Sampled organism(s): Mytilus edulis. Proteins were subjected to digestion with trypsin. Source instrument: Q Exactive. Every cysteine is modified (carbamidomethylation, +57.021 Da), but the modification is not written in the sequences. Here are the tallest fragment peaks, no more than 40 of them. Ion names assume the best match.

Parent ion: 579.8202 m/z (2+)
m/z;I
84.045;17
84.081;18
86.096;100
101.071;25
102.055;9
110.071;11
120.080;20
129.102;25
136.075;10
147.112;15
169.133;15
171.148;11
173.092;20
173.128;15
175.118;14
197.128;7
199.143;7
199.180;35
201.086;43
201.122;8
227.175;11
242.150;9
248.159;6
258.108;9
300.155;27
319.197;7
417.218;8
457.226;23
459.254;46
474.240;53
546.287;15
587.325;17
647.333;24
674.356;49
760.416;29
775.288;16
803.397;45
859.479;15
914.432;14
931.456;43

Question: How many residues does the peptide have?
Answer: It has 12 residues.

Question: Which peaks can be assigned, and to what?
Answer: 147.112 -> y(1) +K; 459.254 -> y(5); 546.287 -> y(6) +S; 647.333 -> y(7) +T; 760.416 -> y(8) +L; 859.479 -> y(9) +V; 201.086 -> b(2) +AE; 300.155 -> b(3) +V; 129.102 -> y(1)-H2O; 173.092 -> a(2); 84.045 -> imm. E-H2O; 84.081 -> imm. K-NH3; 86.096 -> imm. L/I; 102.055 -> imm. E

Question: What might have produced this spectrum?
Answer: AEVVLTSPGTGK 99%

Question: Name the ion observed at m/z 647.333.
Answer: Assignment for m/z 647.333: y(7), i.e. the last 7 residues (TSPGTGK), charge 1+.

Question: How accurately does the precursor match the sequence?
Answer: The expected m/z is 579.8219, making the error -2.9 ppm.

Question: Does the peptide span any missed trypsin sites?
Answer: Missed cleavages: none.